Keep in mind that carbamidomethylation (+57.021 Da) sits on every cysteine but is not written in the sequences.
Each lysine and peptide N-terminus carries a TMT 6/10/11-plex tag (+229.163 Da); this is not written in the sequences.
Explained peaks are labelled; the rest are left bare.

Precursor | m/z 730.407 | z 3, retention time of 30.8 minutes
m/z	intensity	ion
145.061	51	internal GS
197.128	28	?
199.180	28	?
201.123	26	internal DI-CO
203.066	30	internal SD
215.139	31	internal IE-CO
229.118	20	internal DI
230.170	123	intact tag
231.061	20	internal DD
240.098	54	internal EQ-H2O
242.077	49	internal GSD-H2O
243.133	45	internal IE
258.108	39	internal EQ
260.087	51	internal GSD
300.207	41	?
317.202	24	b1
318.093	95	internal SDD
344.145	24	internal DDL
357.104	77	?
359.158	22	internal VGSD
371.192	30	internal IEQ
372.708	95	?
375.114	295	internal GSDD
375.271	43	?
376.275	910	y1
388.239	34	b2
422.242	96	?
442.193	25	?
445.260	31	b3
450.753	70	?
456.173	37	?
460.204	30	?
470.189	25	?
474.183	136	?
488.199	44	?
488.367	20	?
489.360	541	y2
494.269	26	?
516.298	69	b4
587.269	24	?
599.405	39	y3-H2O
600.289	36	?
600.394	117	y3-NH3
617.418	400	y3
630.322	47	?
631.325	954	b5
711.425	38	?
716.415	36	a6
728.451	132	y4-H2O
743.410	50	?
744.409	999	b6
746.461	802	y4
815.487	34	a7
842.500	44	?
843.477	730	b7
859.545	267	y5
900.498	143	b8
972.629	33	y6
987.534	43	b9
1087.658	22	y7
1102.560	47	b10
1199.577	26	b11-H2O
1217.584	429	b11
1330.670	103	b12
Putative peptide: SAGADIVGSDDLIEQIK (confidence 0.99)
Calculated monoisotopic mass: 2188.1993 Da | Matched intensity: 88% | Cleavages seen: 16 of 16 | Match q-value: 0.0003 | Observed mass: 2188.199 Da | Residues the ladder does not order: none

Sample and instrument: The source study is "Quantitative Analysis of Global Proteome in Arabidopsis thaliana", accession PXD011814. The sample originates from Arabidopsis thaliana. The sample: material: seedling. Proteins were subjected to digestion with trypsin. Acquisition details: instrument Q Exactive, fragmentation HCD.